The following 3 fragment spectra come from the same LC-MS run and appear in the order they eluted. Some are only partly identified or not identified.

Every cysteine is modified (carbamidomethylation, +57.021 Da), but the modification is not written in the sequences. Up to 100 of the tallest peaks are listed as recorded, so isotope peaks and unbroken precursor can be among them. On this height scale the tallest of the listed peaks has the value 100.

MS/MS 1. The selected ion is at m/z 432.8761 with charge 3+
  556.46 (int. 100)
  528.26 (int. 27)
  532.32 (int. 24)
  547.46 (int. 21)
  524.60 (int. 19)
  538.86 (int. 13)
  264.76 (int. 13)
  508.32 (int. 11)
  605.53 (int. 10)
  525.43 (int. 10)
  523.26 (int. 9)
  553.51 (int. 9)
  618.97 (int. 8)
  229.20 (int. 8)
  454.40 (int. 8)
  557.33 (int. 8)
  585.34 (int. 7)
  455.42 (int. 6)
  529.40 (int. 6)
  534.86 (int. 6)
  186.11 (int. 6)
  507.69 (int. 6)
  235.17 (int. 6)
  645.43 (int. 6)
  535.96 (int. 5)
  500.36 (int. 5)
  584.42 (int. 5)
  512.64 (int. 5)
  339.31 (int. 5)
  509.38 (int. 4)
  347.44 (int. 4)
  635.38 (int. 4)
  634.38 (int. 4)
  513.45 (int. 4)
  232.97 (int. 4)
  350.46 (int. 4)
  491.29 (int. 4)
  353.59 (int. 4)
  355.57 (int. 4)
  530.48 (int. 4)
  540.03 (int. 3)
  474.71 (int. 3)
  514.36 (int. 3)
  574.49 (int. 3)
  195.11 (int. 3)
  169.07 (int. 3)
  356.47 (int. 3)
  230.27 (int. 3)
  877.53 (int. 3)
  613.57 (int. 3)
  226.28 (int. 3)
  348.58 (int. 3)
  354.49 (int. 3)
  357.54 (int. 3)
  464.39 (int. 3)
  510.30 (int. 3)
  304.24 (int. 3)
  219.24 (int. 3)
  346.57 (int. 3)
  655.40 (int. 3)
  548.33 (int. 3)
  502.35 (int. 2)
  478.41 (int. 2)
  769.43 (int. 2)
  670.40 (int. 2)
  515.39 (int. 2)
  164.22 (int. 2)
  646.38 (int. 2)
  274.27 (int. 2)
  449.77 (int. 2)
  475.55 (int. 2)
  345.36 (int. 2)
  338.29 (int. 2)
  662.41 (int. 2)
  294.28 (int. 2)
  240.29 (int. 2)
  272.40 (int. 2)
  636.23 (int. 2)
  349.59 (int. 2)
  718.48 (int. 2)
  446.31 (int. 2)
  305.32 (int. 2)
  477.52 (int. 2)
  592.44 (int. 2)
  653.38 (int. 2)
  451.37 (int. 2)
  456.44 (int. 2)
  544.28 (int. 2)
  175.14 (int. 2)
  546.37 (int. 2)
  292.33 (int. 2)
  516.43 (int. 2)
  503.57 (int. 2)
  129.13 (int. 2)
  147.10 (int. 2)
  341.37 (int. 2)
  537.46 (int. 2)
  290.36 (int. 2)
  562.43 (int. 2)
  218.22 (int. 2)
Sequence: ANPHSYVPHM[Oxidation]K
Confidence: 0.85
Runners-up: something unlisted, 0.15
Peak assignments: 186.11 -> b2, 264.76 -> y4^2, 294.28 -> y2, 528.26 -> y4, 529.40 -> y4 13C, 547.46 -> y9-H2O^2, 556.46 -> y9^2, 670.40 -> b6, 769.43 -> b7, 877.53 -> y7

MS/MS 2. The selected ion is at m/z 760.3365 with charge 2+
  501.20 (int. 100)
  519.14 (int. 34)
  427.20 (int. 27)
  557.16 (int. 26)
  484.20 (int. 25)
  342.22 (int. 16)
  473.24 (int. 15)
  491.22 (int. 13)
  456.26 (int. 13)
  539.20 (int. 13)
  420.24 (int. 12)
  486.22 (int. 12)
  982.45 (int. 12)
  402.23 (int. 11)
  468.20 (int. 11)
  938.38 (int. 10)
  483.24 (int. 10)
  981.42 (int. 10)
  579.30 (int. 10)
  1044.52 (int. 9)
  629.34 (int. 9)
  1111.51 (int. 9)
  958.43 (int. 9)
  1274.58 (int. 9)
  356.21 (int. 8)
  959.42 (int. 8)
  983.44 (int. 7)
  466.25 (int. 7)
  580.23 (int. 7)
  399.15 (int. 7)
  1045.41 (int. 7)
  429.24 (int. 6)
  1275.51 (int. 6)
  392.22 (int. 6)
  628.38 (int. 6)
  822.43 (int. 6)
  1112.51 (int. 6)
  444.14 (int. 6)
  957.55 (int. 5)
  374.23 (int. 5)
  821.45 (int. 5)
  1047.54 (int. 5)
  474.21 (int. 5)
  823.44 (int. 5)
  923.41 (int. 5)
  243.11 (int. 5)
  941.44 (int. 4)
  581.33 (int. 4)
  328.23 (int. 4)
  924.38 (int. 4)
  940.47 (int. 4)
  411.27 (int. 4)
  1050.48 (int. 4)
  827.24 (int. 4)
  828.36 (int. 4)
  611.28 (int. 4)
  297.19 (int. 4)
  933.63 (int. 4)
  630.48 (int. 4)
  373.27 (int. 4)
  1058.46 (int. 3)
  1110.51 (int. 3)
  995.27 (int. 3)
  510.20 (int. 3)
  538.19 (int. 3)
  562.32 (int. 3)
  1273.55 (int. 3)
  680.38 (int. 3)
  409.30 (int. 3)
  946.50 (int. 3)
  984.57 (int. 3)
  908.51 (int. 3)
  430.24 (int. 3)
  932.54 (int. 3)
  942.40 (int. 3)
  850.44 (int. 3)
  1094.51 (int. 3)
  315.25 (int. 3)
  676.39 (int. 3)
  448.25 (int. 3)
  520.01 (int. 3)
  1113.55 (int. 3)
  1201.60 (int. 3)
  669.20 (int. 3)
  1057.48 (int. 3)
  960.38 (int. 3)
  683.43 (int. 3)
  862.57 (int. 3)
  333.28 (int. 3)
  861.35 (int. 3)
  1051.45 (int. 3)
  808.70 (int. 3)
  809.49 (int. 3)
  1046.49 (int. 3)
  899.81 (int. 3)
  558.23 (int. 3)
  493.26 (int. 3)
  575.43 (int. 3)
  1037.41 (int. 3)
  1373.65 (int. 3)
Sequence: none found

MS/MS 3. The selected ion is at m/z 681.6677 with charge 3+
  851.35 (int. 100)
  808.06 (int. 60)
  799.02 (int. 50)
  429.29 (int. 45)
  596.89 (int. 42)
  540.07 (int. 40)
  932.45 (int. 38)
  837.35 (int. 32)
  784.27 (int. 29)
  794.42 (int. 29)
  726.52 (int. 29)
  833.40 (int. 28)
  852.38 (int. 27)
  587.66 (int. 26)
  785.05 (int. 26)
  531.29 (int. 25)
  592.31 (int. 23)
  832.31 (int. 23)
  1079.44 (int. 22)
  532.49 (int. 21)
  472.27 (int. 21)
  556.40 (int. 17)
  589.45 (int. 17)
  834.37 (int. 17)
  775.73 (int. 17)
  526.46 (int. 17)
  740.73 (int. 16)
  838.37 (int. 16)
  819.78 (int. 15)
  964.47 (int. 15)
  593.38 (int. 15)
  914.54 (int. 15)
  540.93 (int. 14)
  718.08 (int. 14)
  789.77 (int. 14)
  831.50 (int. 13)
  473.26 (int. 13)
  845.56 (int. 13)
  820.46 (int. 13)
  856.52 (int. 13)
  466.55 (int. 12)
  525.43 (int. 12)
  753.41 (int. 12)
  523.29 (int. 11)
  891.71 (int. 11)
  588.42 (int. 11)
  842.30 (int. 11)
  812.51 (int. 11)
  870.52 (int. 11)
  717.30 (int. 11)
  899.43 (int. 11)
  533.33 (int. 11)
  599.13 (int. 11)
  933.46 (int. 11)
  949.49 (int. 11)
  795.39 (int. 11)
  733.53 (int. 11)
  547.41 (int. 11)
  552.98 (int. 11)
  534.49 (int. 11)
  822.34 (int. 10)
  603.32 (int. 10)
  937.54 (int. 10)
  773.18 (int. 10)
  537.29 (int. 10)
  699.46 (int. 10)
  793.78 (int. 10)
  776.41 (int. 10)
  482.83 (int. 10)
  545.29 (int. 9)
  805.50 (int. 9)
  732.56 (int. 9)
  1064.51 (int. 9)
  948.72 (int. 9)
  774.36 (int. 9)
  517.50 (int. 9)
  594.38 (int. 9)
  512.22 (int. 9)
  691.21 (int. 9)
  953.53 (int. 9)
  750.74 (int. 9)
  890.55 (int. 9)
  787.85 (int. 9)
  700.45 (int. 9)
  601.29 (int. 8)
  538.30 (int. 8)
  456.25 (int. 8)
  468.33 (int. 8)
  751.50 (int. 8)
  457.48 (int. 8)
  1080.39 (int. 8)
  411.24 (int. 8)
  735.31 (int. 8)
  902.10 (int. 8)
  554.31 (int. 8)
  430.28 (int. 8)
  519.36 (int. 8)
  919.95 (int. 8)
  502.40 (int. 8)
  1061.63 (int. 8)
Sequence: EAM[Oxidation]RDLTVFIGDSYPANK
Confidence: 0.98
Peak assignments: 411.24 -> y4-H2O, 429.29 -> y4, 430.28 -> y4 13C, 482.83 -> y9^2, 540.07 -> b9^2, 556.40 -> y10^2, 592.31 -> y5, 596.89 -> b10^2, 601.29 -> b5-H2O, 726.52 -> b13^2, 794.42 -> y7, 795.39 -> y7 13C, 799.02 -> b14-H2O^2, 808.06 -> b14^2, 833.40 -> b7, 851.35 -> y8, 852.38 -> y8 13C, 856.52 -> b15^2, 932.45 -> b8, 933.46 -> b8 13C, 964.47 -> y9, 1061.63 -> b9-H2O, 1079.44 -> b9, 1080.39 -> b9 13C

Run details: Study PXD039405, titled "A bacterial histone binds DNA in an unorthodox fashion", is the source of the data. Sample details: organism: Bdellovibrio bacteriovorus; material: cells; extract: sucrose gradient top fraction (soluble cytosolic proteins); method: LTQ Orbitrap Velos, CID, 120 min stepped gradient. For digestion, trypsin was used. The peptide ions were fragmented by CID. Fragment tolerance: 0.5 m/z.